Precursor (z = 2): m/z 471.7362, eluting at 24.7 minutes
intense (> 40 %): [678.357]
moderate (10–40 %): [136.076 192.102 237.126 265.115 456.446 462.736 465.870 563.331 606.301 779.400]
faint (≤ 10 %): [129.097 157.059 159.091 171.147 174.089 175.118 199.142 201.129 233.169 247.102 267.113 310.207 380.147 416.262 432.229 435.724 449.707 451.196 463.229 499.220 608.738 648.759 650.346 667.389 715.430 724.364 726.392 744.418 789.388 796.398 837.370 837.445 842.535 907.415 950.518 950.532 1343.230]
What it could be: {"YTDFAAVR": 0.99}
Mods: none | Molecular formula: C43H63N11O13 | Theoretical neutral mass: 941.4607 Da | Precursor mass error: -3.0 ppm | Bond coverage: 5 of 7 | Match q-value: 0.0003 | Precursor neutral mass: 941.458 Da | Order not fixed by the main ion series: A5-V7
Fragment ions: y1 = 175.118, y4 = 416.262, y5 = 563.331, y6 = 678.357, y7 = 779.400, b2 = 265.115, b3 = 380.147, a2 = 237.126, prec-H2O²⁺ = 462.736, prec-NH3²⁺ = 463.229, imm Y = 136.076

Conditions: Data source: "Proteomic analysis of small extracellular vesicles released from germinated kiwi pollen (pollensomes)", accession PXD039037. Organism of origin: Actinidia chinensis. EVs pelleted by ultracentrifugation (100000 g) from germination medium, lysed in RIPA, S-trap trypsin digestion, RP-HPLC (C18 microflow) on TripleTOF 6600+, data-dependent acquisition (Top 30). The sample: material: extracellular vesicles from pollen; treatment: germinated pollen; medium: germination medium (10% sucrose, boric acid, calcium nitrate). Digest: trypsin. Run on TripleTOF 6600.